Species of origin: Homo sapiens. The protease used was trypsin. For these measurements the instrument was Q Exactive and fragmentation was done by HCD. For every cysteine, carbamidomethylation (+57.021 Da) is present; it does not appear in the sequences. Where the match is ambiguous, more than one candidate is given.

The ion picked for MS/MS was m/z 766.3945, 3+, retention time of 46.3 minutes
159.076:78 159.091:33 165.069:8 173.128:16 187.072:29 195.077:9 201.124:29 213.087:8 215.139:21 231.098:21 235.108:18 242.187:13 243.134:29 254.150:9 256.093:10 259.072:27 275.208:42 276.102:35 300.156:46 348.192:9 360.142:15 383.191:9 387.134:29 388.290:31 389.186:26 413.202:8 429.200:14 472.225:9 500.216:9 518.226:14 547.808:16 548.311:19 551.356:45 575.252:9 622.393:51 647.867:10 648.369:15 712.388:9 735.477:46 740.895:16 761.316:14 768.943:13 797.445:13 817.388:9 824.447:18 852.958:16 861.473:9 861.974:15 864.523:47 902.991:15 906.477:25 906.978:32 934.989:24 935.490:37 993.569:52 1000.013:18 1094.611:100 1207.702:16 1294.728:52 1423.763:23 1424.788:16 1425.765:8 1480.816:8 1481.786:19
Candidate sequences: no peptide assigned